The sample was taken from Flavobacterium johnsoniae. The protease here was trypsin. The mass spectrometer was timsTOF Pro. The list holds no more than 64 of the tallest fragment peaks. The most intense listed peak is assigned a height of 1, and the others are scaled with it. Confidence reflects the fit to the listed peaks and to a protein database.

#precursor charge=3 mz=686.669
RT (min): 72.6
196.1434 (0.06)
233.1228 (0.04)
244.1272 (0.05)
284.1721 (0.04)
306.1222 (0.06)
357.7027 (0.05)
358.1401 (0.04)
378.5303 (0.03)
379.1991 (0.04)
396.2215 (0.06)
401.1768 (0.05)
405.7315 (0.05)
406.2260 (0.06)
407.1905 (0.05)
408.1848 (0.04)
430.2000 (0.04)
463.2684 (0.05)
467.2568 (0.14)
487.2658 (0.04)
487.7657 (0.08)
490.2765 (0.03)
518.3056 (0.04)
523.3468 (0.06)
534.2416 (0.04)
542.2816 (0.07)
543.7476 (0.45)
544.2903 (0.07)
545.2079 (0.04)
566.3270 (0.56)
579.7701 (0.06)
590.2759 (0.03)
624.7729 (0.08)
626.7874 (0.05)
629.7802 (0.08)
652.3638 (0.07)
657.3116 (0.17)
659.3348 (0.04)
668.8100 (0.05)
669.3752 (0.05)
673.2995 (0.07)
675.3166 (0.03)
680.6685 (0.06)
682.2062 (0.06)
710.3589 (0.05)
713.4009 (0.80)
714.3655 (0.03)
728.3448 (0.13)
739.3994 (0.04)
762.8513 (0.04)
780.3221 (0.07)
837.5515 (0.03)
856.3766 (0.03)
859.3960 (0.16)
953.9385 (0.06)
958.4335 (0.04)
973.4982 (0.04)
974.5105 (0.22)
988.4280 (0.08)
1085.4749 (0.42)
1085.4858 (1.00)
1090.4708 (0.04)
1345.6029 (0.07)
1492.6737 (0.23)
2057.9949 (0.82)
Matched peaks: 542.2816 [y4], 657.3116 [y5 +D], 728.3448 [y6 +A], 859.3960 [y7 +M], 430.2000 [y7^2], 988.4280 [y8 +E], 1085.4858 [y9 +P], 624.7729 [y10^2 +Y], 1345.6029 [y11 +P], 673.2995 [y11^2], 1492.6737 [y12 +F], 396.2215 [b4], 467.2568 [b5 +A], 566.3270 [b6 +V], 713.4009 [b7 +F], 973.4982 [b9 +PY], 534.2416 [y9-H2O^2], 379.1991 [b4-NH3], 680.6685 [prec-H2O^3], 2057.9949 [prec], 358.1401 [int. PEM]
Proposed sequence: QLT[Dehydrated]AAVFPYPEMADHMVR
Assignment confidence: highly likely
PTMs: dehydration on T3; Chemical formula: C93H140N24O25S2; Intensity explained: 61%; Bond coverage: 11 of 17; Source protein: DUF4015 domain-containing protein (BKM63_11285, A0A1J7BUD5)